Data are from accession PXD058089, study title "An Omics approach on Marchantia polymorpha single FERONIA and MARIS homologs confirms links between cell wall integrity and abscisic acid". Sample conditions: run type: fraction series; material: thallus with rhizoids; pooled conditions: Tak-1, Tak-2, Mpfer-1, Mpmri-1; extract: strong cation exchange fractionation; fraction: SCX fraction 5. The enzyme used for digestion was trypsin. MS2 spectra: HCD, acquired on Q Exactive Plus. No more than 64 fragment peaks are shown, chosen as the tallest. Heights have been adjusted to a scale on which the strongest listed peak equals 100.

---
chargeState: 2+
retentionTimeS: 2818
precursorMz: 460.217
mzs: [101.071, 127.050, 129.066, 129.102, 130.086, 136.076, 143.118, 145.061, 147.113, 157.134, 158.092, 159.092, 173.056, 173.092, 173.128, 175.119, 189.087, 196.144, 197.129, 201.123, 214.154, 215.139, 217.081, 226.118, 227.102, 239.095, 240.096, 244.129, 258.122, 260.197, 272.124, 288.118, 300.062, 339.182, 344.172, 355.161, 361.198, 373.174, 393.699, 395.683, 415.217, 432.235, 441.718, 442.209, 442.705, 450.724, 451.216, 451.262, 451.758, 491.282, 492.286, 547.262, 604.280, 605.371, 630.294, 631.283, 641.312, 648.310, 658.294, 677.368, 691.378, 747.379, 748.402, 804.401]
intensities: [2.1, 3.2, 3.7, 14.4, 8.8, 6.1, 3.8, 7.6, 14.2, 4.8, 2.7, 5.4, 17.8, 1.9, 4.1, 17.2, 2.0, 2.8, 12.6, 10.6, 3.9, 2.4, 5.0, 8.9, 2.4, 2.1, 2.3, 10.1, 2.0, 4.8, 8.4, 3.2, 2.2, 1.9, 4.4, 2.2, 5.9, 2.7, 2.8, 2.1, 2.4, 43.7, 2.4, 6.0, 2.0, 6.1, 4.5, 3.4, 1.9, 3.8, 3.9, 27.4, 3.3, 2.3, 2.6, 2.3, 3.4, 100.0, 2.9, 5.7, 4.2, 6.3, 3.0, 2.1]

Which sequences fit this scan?
1. DGVTDAWR | 99%

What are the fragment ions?
- 175.119: y1+ +R
- 361.198: y2+ +W
- 432.235: y3+ +A
- 547.262: y4+ +D
- 648.310: y5+ +T
- 747.379: y6+ +V
- 804.401: y7+ +G
- 173.056: b2+ +DG
- 272.124: b3+ +V
- 373.174: b4+ +T
- 158.092: y1-NH3+
- 344.172: y2-NH3+
- 630.294: y5-H2O+
- 631.283: y5-NH3+
- 393.699: y7-H2O++
- 355.161: b4-H2O+
- 145.061: a2+
- 244.129: a3+
- 451.216: prec-H2O++
- 173.128: VT-CO internal
- 189.087: TD-CO internal
- 201.123: VT internal
- 217.081: TD internal
- 258.122: AW internal
- 288.118: TDA internal
- 159.092: W immonium

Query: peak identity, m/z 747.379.
The peak at m/z 747.379 is assigned to y6+, which represents the last 6 residues (VTDAWR), charge 1+.

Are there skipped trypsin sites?
The peptide contains none.

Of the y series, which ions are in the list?
y1, y2, y3, y4, y5, y6 and y7.

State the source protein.
glucan endo-1,3-beta-D-glucosidase (AXG93_3856s1210, A0A176VXJ8), residues 602 to 609; the same sequence is also encoded elsewhere (other genes: 1).